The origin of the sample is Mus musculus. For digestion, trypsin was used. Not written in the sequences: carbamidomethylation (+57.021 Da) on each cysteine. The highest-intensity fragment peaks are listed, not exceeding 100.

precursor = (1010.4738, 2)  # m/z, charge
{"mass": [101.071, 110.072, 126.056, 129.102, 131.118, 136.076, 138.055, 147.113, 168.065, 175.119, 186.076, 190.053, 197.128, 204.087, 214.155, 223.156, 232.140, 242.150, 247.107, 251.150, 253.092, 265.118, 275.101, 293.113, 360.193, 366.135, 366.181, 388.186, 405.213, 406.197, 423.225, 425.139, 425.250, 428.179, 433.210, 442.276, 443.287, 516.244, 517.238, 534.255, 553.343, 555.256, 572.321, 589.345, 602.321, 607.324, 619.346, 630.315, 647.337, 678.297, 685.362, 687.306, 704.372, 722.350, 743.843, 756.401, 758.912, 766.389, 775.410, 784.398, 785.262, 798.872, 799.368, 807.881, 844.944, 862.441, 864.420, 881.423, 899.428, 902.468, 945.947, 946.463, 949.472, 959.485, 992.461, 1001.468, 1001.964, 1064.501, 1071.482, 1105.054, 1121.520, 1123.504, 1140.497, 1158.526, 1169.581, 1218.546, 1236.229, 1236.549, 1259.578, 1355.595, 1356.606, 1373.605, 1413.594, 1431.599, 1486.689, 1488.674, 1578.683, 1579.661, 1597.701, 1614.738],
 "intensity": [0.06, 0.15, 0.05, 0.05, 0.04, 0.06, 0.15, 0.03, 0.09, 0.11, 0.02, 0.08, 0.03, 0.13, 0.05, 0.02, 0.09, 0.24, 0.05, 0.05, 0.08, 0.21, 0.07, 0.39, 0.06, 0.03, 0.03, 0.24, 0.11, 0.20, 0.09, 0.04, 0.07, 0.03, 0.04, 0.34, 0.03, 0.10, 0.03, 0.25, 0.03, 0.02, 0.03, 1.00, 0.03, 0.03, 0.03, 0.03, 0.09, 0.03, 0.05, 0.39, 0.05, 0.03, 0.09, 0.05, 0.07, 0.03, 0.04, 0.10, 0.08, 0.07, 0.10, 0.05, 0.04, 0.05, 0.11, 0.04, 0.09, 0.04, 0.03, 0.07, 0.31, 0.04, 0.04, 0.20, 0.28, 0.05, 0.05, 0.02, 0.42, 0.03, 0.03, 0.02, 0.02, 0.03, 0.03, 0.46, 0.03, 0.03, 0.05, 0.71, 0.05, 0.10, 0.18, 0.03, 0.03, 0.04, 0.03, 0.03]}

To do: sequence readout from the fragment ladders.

Neutral mass 2018.933 Da (precursor m/z 1010.4738, 2+).

Starting from water plus a proton (19.018), the y series reads from the C-terminus:
y1 175.119: +156.101 = R
y2 232.140: +57.021 = G
y4 442.276: +210.136 = a gap that could be L/I + P
y5 589.345: +147.069 = F
y6 704.372: +115.027 = D
y7 775.410: +71.038 = A
y8 862.441: +87.031 = S
y9 949.472: +87.031 = S
y10 1064.501: +115.029 = D
y11 1121.520: +57.019 = G
y12 1236.549: +115.029 = D
y13 1373.605: +137.056 = H
y14 1486.689: +113.084 = L/I
y15 1614.738: +128.049 = Q
What remains between the final y ion and the whole peptide (MH+)? 405.20 = a gap, not read here

b series, N-terminal end first, starting from the mass of a proton (1.007):
b2 293.113: +292.106 = a gap that could be E + Y
b3 406.197: +113.084 = L/I
b4 534.255: +128.058 = Q
b5 647.337: +113.082 = L/I
b6 784.398: +137.061 = H
b7 899.428: +115.030 = D
b9 1071.482: +172.054 = a gap that could be D + G
b 1431.599: +360.117 = a gap, not read here

Together the steps give [292.106 Da]LQLHDGDSSADF[210.136 Da]GR, with each open stretch written as its mass. Mass does not tell L from I, so L stands for either.

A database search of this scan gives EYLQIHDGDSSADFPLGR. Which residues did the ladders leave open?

- EY: calculated 292.106, observed 292.106
- PL: calculated 210.137, observed 210.136
Calculated mass 2018.933 Da; observed 2018.933 Da.

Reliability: confident, 99%
Fragment matches: 101.07 Q immonium, 110.07 H immonium, 136.08 Y immonium, 175.12 y1, 214.16 int. LQ-CO, 223.16 int. IH-CO, 232.14 y2, 242.15 int. LQ, 251.15 int. IH, 253.09 int. HD, 265.12 a2, 275.10 b2-H2O, 293.11 b2, 388.19 b3-H2O, 405.21 int. YLQ, 406.20 b3, 425.14 int. HDGD, 425.25 y4-NH3, 442.28 y4, 516.24 b4-H2O, 534.26 b4, 572.32 y5-NH3, 589.35 y5, 619.35 a5, 630.32 b5-NH3, 647.34 b5, 678.30 y13-H2O^2, 687.31 y13^2, 704.37 y6, 743.84 y14^2, 756.40 a6, 766.39 b6-H2O, 775.41 y7, 784.40 b6, 798.87 y15-H2O^2, 799.37 y15-NH3^2, 807.88 y15^2, 862.44 y8, 864.42 y16^2, 899.43 b7, 945.95 y17^2, 949.47 y9, 1001.47 precursor-H2O^2, 1001.96 precursor-NH3^2, 1064.50 y10, 1071.48 b9, 1121.52 y11, 1140.50 b10-H2O, 1218.55 y12-H2O, 1236.55 y12, 1355.60 y13-H2O, 1356.61 y13-H2O iso1, 1373.61 y13, 1413.59 b13-H2O, 1431.60 b13, 1486.69 y14, 1614.74 y15